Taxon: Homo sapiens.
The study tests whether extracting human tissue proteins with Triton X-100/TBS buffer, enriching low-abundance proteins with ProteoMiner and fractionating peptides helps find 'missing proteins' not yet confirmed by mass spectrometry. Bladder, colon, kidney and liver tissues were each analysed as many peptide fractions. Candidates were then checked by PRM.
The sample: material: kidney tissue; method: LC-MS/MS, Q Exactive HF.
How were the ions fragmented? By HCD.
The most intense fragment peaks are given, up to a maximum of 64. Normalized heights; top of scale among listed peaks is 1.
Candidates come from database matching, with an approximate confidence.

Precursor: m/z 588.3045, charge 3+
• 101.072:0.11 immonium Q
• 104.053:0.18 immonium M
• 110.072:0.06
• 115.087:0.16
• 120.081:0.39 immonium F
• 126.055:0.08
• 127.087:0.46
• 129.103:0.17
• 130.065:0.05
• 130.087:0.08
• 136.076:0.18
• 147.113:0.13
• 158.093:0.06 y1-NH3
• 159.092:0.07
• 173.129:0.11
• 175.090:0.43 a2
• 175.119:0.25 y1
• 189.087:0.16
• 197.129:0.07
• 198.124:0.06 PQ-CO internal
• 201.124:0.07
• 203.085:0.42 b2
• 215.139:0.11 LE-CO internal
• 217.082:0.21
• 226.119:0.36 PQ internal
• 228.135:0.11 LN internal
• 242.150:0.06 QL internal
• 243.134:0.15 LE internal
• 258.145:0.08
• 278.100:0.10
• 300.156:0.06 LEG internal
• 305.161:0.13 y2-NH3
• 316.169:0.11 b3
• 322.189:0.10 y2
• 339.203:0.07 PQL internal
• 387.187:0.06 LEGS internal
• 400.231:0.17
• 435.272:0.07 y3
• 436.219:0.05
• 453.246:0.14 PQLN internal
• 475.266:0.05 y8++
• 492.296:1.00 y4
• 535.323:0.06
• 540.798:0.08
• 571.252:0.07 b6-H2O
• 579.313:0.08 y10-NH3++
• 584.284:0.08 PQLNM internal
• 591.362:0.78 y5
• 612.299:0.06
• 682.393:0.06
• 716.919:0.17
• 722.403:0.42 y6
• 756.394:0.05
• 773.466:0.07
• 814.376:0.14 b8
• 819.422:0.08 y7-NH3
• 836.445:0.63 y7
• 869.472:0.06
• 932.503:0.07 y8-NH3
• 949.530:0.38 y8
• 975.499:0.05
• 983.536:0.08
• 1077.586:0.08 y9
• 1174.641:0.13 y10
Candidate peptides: {"AMLEGSPQLNMVGLFR": 0.99}
Chemical formula: C77H127N21O22S2
Monoisotopic mass: 1761.8906 Da
Intensity explained: 70%
Source protein: Mitochondrial adenyl nucleotide antiporter SLC25A24 (SLC25A24, Q6NUK1)
Position in protein: 417-432
Measured neutral mass: 1761.892 Da